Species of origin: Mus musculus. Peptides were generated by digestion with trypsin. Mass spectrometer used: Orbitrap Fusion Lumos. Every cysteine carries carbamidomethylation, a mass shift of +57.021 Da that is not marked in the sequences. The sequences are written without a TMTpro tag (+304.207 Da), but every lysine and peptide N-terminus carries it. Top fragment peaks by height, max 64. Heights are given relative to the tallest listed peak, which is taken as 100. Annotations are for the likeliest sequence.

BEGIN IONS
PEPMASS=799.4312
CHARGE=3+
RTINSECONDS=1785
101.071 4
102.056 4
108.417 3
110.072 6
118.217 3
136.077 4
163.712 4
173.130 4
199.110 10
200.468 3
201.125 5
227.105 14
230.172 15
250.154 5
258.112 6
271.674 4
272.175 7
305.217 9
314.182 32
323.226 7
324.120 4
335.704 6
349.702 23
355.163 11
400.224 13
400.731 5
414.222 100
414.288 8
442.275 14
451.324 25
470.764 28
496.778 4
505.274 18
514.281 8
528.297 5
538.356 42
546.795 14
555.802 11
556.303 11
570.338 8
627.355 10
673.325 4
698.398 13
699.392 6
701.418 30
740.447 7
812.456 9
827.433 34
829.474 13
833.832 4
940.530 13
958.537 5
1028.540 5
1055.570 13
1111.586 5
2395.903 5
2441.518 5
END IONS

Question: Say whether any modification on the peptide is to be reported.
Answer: No.

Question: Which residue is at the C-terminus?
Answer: K, lysine.

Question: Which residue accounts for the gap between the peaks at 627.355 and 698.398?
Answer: A gap of 71.043 fits alanine (A), residue mass 71.037.

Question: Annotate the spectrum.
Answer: y(1) +K 451.32 | y(2) +S 538.36 | y(3) +Y 701.42 | y(4) +Q 829.47 | y(5) +E 958.54 | y(6) +P 1055.57 | y(6)^2 528.30 | b(1) +H 442.28 | b(2)^2 +G 250.15 | b(3) +A 570.34 | b(4) +G 627.36 | b(4)^2 314.18 | b(5) +A 698.40 | b(5)^2 349.70 | b(6) +E 827.43 | b(6)^2 414.22 | b(7) +I 940.53 | b(7)^2 470.76 | b(8)^2 +S 514.28 | y(4)-NH3 812.46 | b(8)-H2O^2 505.27 | b(9)-H2O^2 555.80 | a(1) 414.29 | internal IS-CO 173.13 | internal PE-CO 199.11 | internal IS 201.13 | internal PE 227.11 | internal EQ 258.11 | internal PEQ 355.16 | imm. Q 101.07 | imm. E 102.06 | imm. H 110.07 | imm. Y 136.08 | whole tag 305.22 | b(9)-H2O^2+i 556.30

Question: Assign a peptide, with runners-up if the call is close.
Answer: HGAGAEISTVNPEQYSK, probability 0.99

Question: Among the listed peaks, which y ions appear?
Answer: y1, y2, y3, y4, y5 and y6.

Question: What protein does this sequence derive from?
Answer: Phosphatidylinositol 5-phosphate 4-kinase type-2 alpha (Pip4k2a, O70172), residues 379 to 395; number of other genes with the same peptide: 1.

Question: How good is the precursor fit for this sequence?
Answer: +3.7 ppm, based on a calculated m/z of 799.4282.

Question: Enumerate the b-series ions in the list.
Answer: b1, b2, b3, b4, b5, b6, b7 and b8.